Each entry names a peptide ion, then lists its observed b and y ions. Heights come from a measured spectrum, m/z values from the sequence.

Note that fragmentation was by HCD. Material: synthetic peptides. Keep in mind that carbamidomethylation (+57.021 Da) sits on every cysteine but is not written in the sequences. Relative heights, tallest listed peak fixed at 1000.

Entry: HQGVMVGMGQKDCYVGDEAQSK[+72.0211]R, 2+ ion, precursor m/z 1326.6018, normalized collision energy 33
175.119,306 y(1);
266.125,522 b(2);
323.146,149 b(3);
422.215,193 b(4);
661.363,210 y(5);
790.405,355 y(6);
962.454,248 y(8);
1224.585,290 y(10);
1384.616,1000 y(11)

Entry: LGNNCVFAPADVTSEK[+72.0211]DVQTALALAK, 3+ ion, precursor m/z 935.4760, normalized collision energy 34
147.113,394 y(1);
218.150,729 y(2);
285.156,85 b(3);
331.234,493 y(3);
399.199,209 b(4);
402.271,677 y(4);
515.355,386 y(5);
586.392,386 y(6);
615.359,83 y(11)^2;
687.440,623 y(7);
815.499,653 y(8);
914.567,487 y(9);
965.012,42 y(18)^2;
1029.594,1000 y(10);
1229.710,579 y(11);
1358.753,266 y(12);
1445.785,326 y(13);
1546.832,238 y(14);
1645.901,42 y(15)

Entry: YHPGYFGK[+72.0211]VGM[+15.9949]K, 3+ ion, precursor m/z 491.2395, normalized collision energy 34
147.113,333 y(1);
225.623,90 y(4)^2;
294.148,170 y(2);
301.130,363 b(2);
325.681,70 y(5)^2;
351.170,990 y(3);
427.726,42 y(7)^2;
450.238,1000 y(4);
455.204,187 b(4);
511.740,32 b(8)^2;
618.267,622 b(5);
650.354,156 y(5);
707.376,560 y(6);
765.336,82 b(6);
822.357,104 b(7);
854.444,61 y(7);
1022.473,150 b(8)

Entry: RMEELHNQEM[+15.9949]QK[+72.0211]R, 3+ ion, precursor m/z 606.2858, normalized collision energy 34
175.119,172 y(1);
209.099,24 b(3)^2;
252.150,20 y(3)^2;
375.235,97 y(2);
390.189,21 y(5)^2;
398.692,450 b(6)^2;
417.191,94 b(3);
455.714,415 b(7)^2;
503.294,132 y(3);
511.240,46 y(7)^2;
519.743,244 b(8)^2;
546.234,657 b(4);
579.770,81 y(8)^2;
584.264,122 b(9)^2;
636.312,53 y(9)^2;
650.329,104 y(4);
659.318,1000 b(5);
721.811,31 b(11)^2;
779.372,200 y(5);
796.377,314 b(6);
907.430,170 y(6);
910.420,86 b(7);
1021.473,192 y(7)

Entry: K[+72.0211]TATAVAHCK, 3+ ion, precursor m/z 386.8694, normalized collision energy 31
147.113,453 y(1);
187.108,22 b(3)^2;
222.605,19 y(3)^2;
237.632,11 b(4)^2;
302.171,806 b(2);
307.143,52 y(2);
322.684,14 b(6)^2;
343.176,18 y(6)^2;
373.208,533 b(3);
426.732,10 b(8)^2;
474.256,738 b(4);
545.293,1000 b(5);
644.361,271 b(6);
715.398,39 b(7)

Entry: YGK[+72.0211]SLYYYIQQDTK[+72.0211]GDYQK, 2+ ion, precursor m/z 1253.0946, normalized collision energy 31
147.113,72 y(1);
275.171,48 y(2);
421.208,1000 b(3);
438.235,602 y(3);
508.240,160 b(4);
553.262,145 y(4);
610.283,966 y(5);
621.324,310 b(5);
698.341,184 y(11)^2;
740.361,349 b(11)^2;
784.388,292 b(6);
810.399,137 y(6);
848.399,26 b(13)^2;
861.404,40 y(13)^2;
911.447,381 y(7);
947.451,138 b(7);
948.457,30 b(14)^2;
999.478,73 y(15)^2;
1026.474,230 y(8);
1116.013,109 b(17)^2;
1154.532,558 y(9);
1171.563,15 y(18)^2;
1223.598,179 b(9);
1282.591,398 y(10);
1395.675,228 y(11);
1558.738,469 y(12);
1721.802,668 y(13);
1997.949,38 y(15)

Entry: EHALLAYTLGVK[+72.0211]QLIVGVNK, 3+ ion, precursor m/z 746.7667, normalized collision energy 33
147.113,143 y(1);
226.119,153 b(4)^2;
261.156,769 y(2);
267.109,212 b(2);
318.179,22 b(6)^2;
338.146,299 b(3);
360.224,132 y(3);
399.711,17 b(7)^2;
417.246,1000 y(4);
450.235,94 b(8)^2;
451.230,342 b(4);
516.314,772 y(5);
535.287,61 b(10)^2;
535.832,135 y(9)^2;
564.314,390 b(5);
585.366,17 y(10)^2;
629.398,579 y(6);
635.351,744 b(6);
670.419,21 y(12)^2;
684.880,42 b(12)^2;
742.482,537 y(7);
748.909,41 b(13)^2;
798.414,421 b(7);
805.451,51 b(14)^2;
870.541,464 y(8);
899.462,390 b(8);
1012.546,131 b(9);
1046.594,21 b(19)^2;
1069.568,567 b(10);
1070.657,462 y(9);
1168.636,370 b(11);
1226.747,386 y(11);
1339.831,50 y(12);
1368.752,91 b(12);
1496.811,26 b(13)

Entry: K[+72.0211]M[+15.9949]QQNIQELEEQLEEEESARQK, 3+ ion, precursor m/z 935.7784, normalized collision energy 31
138.089,54 y(2)^2;
147.113,494 y(1);
295.174,59 y(5)^2;
348.159,1000 b(2);
359.696,130 y(6)^2;
416.205,308 b(6)^2;
424.217,133 y(7)^2;
431.272,232 y(3);
476.217,716 b(3);
502.310,319 y(4);
544.756,362 b(8)^2;
553.260,157 y(9)^2;
589.342,381 y(5);
601.298,476 b(9)^2;
604.276,410 b(4);
609.802,74 y(10)^2;
673.831,63 y(11)^2;
718.319,389 b(5);
718.384,372 y(6);
730.340,70 b(11)^2;
738.352,346 y(12)^2;
802.874,160 y(13)^2;
831.403,659 b(6);
847.427,173 y(7);
859.416,731 y(14)^2;
915.433,144 b(14)^2;
923.937,57 y(15)^2;
959.461,475 b(7);
979.954,498 b(15)^2;
987.966,210 y(16)^2;
1044.508,359 y(17)^2;
1088.504,353 b(8);
1101.530,370 y(18)^2;
1105.512,937 y(9);
1165.559,460 y(19)^2;
1188.031,111 b(19)^2;
1201.588,139 b(9);
1218.596,606 y(10);
1229.588,662 y(20)^2;
1303.106,48 y(21)^2;
1346.655,272 y(11);
1475.697,216 y(12);
1604.740,241 y(13);
1700.816,29 b(13);
1717.824,37 y(14);
1846.866,26 y(15);
1958.901,64 b(15);
1974.925,65 y(16)

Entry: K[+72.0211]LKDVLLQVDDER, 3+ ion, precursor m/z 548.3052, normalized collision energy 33
175.119,327 y(1);
304.162,900 y(2);
314.207,43 b(2);
317.146,20 y(5)^2;
328.703,12 b(5)^2;
419.188,220 y(3);
442.302,67 b(3);
494.259,60 y(8)^2;
534.215,522 y(4);
557.329,224 b(4);
633.284,810 y(5);
656.398,680 b(5);
761.342,643 y(6);
769.482,1000 b(6);
874.427,292 y(7);
882.566,201 b(7);
987.511,17 y(8);
1010.624,67 b(8)

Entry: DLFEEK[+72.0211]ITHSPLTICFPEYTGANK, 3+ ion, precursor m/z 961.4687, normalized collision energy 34
147.113,120 y(1);
229.118,422 b(2);
261.156,198 y(2);
332.193,89 y(3);
376.187,155 b(3);
389.214,285 y(4);
440.214,131 y(8)^2;
490.262,295 y(5);
505.229,84 b(4);
513.748,39 y(9)^2;
593.293,33 b(9)^2;
634.272,96 b(5);
636.809,19 b(10)^2;
653.325,306 y(6);
782.368,130 y(7);
792.401,40 b(13)^2;
834.388,147 b(6);
879.421,1000 y(8);
947.472,46 b(7);
1026.489,317 y(9);
1048.520,45 b(8);
1185.579,77 b(9);
1197.072,60 b(19)^2;
1272.611,297 b(10);
1482.747,81 b(12);
1583.795,15 b(13);
1696.879,17 b(14)

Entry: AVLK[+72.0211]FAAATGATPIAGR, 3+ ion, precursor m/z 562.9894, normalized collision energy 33
171.113,150 b(2);
175.119,95 y(1);
232.140,23 y(2);
257.161,245 y(5)^2;
284.197,41 b(3);
303.178,141 y(3);
307.685,36 y(6)^2;
343.203,4 y(7)^2;
351.713,13 b(6)^2;
387.231,20 b(7)^2;
416.262,127 y(4);
422.750,11 b(8)^2;
457.756,3 y(10)^2;
473.274,7 b(9)^2;
484.313,54 b(4);
493.275,24 y(11)^2;
513.314,1000 y(5);
602.328,14 y(13)^2;
614.362,202 y(6);
631.381,39 b(5);
685.399,81 y(7);
702.419,102 b(6);
742.421,247 y(8);
773.456,119 b(7);
843.468,91 y(9);
844.493,69 b(8);
914.505,37 y(10);
945.540,5 b(9);
985.543,35 y(11);
1002.562,13 b(10);
1056.580,18 y(12);
1073.599,4 b(11);
1203.648,18 y(13)